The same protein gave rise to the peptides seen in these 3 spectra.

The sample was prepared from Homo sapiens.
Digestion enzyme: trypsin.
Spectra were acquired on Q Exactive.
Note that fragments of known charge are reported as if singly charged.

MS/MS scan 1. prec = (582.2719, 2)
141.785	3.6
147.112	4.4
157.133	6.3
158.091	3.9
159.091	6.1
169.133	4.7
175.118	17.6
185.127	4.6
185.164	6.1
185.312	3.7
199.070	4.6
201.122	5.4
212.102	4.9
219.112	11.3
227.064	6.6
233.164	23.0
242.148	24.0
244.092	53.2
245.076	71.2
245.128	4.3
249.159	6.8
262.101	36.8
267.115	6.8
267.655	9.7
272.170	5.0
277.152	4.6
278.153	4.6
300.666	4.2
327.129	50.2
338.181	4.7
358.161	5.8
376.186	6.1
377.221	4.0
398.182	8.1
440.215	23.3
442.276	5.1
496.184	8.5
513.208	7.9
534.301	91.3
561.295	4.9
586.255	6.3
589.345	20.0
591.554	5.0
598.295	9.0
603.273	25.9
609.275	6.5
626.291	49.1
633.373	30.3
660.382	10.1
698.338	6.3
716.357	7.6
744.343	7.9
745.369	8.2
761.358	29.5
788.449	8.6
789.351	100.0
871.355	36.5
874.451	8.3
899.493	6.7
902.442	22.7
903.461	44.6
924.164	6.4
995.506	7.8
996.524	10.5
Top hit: WPNDLYLQD
Conf.: firm, 98%
Fragment matches:
- immonium W, 159.091
- y(2)-H2O, 244.092
- y(2)-NH3, 245.076
- y(2), 262.101
- int PND, 327.129
- y(3)-NH3, 358.161
- b(3), 398.182
- int PNDL, 440.215
- b(4)-NH3, 496.184
- b(4), 513.208
- a(5), 598.295
- int PNDLY, 603.273
- b(5)-NH3, 609.275
- b(5), 626.291
- int PNDLYL, 716.357
- a(6), 761.358
- b(6), 789.351
- b(7), 902.442

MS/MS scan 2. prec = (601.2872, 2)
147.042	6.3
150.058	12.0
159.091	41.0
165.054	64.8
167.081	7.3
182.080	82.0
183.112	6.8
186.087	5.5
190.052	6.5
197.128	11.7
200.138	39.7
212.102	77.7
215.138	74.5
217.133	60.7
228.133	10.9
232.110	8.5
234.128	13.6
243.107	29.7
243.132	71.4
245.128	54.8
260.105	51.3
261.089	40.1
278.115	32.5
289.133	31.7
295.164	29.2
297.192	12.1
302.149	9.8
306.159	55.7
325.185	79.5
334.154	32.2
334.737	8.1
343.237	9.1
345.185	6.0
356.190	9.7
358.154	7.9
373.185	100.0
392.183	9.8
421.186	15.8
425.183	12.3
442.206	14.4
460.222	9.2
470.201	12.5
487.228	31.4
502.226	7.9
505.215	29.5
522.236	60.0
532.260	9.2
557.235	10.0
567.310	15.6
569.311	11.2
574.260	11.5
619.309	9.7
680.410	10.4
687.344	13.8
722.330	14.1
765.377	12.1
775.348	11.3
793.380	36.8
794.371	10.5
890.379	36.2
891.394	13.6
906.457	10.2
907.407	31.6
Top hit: WFSPFGANLY
Conf.: firm, 99%
Fragment matches:
- immonium W, 159.091
- y(1), 182.080
- int GAN, 243.107
- y(2), 295.164
- int PFG, 302.149
- a(2), 306.159
- b(2), 334.154
- int GANL, 356.190
- int PFGA, 373.185
- y(3)-NH3, 392.183
- b(3), 421.186
- int PFGAN, 487.228
- b(6), 722.330
- b(7)-H2O, 775.348
- b(8)-NH3, 890.379
- b(8), 907.407

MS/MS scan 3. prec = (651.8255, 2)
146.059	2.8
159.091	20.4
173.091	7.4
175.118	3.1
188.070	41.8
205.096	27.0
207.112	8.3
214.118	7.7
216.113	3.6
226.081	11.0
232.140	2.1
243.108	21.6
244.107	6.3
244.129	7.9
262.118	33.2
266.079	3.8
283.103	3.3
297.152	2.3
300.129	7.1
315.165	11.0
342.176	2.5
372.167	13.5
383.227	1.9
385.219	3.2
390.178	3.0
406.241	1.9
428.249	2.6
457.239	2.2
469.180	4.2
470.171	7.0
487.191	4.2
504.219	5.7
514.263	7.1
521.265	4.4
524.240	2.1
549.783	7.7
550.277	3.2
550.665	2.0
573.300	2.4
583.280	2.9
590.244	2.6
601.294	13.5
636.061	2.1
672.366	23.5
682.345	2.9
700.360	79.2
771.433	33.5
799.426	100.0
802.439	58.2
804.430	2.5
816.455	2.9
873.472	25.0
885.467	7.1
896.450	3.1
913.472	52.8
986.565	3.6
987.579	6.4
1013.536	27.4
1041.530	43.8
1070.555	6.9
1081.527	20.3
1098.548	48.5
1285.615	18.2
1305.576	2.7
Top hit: RVEESVVNQGW
Conf.: firm, 99%
Fragment matches:
- immonium W, 159.091
- y(1), 205.096
- int VN, 214.118
- int NQ, 243.108
- y(2)-H2O, 244.107
- y(2), 262.118
- int NQG, 300.129
- b(6)-NH3++, 342.176
- y(3)-H2O, 372.167
- b(3), 385.219
- y(3), 390.178
- b(8)++, 457.239
- y(4)-NH3, 487.191
- y(4), 504.219
- b(4), 514.263
- b(9)++, 521.265
- b(10)++, 549.783
- a(5), 573.300
- b(5)-H2O, 583.280
- b(5), 601.294
- a(6), 672.366
- b(6)-H2O, 682.345
- b(6), 700.360
- a(7), 771.433
- b(7), 799.426
- b(8)-NH3, 896.450
- b(8), 913.472
- a(9), 1013.536
- b(9), 1041.530
- a(10), 1070.555
- b(10)-NH3, 1081.527
- b(10), 1098.548

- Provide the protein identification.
  Bifunctional ligase/repressor BirA (birA, P06709, Escherichia coli).

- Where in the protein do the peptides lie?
  WFSPFGANLY (123-132), WPNDLYLQD (173-181), RVEESVVNQGW (213-223).

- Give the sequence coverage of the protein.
  Coverage: 30 of 321 residues, 9%.